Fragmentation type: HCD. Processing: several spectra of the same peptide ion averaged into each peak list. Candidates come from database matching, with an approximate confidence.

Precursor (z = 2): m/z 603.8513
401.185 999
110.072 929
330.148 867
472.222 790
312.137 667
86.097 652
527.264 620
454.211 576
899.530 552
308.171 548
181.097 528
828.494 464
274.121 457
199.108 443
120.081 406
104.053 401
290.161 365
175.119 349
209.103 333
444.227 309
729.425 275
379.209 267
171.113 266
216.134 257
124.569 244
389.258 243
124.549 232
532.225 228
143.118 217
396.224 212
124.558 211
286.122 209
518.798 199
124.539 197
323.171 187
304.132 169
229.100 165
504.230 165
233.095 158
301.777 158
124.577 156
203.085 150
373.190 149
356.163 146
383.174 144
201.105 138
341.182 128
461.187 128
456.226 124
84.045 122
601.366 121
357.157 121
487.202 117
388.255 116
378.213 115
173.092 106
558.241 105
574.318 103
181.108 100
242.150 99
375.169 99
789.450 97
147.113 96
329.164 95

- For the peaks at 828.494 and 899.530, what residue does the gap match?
  Taking the difference yields 71.036, in agreement with alanine (A), residue mass 71.037.

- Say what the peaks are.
  110.072: imm. H | 86.097: imm. L/I | 899.530: y8 | 308.171: b3 | 828.494: y7 | 290.161: b3-H2O | 175.119: y1 | 729.425: y6 | 379.209: b4 | 171.113: b2 | 143.118: a2 | 518.798: y9 2+ | 84.045: imm. E-H2O | 601.366: y5

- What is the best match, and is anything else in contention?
  GIHAVQALLER (confidence 0.99)

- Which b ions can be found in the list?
  b2, b3 and b4.

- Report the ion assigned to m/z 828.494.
  The peak at m/z 828.494 is the ion y7, which here means the last 7 residues (VQALLER), charge 1+.

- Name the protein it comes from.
  23S rRNA (guanosine-2'-O-)-methyltransferase RlmB (rlmB, P63177), residues 7 to 17.